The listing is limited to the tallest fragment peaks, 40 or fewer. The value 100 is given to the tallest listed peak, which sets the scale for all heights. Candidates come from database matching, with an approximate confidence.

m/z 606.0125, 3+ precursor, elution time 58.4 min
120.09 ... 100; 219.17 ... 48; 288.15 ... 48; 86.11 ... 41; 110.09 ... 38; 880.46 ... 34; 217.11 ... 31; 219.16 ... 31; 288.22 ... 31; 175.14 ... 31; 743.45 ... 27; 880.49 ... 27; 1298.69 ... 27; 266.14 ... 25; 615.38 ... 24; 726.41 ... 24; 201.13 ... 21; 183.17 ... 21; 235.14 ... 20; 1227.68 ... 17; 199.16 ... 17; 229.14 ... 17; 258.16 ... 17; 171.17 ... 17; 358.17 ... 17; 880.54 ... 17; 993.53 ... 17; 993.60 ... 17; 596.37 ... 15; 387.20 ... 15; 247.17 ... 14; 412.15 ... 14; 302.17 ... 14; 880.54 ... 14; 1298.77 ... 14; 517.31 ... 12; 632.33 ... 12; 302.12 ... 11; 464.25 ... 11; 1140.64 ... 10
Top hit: VFSAIASFLHQVVELR 90%
Mods: none | Calculated mass: 1815.0043 Da | Mass error: +6.3 ppm | Observed mass: 1815.016 Da | Stretches of unproven order: V1-I5, V12-R16
Interpreted peaks:
120.09 ... 100 <?>; 219.17 ... 48 <?>; 288.15 ... 48 <?>; 86.11 ... 41 <?>; 110.09 ... 38 <?>; 880.46 ... 34 <?>; 217.11 ... 31 <?>; 219.16 ... 31 <?>; 288.22 ... 31 <?>; 175.14 ... 31 <?>; 743.45 ... 27 <y6>; 880.49 ... 27 <y7>; 1298.69 ... 27 <y11>; 266.14 ... 25 <?>; 615.38 ... 24 <y5>; 726.41 ... 24 <y6-NH3>; 201.13 ... 21 <?>; 183.17 ... 21 <?>; 235.14 ... 20 <?>; 1227.68 ... 17 <y10>; 199.16 ... 17 <?>; 229.14 ... 17 <b2-H2O>; 258.16 ... 17 <?>; 171.17 ... 17 <?>; 358.17 ... 17 <?>; 880.54 ... 17 <?>; 993.53 ... 17 <?>; 993.60 ... 17 <y8>; 596.37 ... 15 <?>; 387.20 ... 15 <b4-H2O>; 247.17 ... 14 <?>; 412.15 ... 14 <?>; 302.17 ... 14 <?>; 880.54 ... 14 <?>; 1298.77 ... 14 <?>; 517.31 ... 12 <?>; 632.33 ... 12 <?>; 302.12 ... 11 <?>; 464.25 ... 11 <?>; 1140.64 ... 10 <y9>

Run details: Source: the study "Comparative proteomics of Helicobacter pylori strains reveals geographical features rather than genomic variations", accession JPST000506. Sample details: organism: Helicobacter pylori. Cleavage enzyme: trypsin.